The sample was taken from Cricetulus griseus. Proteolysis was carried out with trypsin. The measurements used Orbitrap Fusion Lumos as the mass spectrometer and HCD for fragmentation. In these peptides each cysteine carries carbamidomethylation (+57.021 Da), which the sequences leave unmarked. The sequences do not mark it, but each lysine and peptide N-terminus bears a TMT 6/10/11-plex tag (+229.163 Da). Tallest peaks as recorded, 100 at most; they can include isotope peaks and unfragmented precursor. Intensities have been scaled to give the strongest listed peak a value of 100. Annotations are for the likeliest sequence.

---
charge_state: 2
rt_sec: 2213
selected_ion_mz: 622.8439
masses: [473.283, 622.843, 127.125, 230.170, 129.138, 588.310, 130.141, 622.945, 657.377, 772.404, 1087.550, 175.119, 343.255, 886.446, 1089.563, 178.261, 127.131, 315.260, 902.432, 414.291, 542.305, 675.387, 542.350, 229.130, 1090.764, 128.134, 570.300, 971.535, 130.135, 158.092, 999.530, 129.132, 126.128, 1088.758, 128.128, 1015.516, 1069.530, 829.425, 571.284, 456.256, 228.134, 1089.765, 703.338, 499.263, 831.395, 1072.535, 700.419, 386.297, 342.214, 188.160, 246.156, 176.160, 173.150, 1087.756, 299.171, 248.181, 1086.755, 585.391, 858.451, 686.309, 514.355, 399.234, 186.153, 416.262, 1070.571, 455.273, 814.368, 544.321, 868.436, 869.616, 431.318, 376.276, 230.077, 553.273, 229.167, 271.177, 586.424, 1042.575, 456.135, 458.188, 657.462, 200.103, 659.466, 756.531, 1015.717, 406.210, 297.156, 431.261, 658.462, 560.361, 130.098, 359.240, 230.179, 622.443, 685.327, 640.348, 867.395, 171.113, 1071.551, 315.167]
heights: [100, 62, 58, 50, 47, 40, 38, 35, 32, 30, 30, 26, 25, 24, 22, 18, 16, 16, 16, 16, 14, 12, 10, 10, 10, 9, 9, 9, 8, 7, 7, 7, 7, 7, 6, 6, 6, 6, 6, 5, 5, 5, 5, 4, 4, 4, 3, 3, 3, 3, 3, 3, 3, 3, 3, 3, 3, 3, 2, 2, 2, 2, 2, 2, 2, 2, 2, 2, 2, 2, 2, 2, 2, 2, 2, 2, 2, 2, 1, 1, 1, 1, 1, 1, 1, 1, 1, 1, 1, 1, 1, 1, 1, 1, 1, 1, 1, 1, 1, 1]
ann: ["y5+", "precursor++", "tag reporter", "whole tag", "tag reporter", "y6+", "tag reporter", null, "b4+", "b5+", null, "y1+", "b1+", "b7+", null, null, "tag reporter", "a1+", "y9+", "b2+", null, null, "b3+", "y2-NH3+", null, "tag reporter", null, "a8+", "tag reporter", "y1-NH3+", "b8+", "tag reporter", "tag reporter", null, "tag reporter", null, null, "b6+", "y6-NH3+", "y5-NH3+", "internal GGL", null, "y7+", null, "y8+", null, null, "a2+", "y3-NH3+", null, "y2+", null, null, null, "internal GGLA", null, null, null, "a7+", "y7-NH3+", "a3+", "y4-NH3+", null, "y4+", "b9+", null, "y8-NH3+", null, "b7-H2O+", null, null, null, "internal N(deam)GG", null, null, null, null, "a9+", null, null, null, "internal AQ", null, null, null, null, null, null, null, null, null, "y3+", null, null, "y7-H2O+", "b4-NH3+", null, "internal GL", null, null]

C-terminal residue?
Arginine, symbol R.

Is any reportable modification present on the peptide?
Yes. What should be reported: deamidation on N5.

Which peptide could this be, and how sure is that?
LAQDN(deam)GGLAR (firm)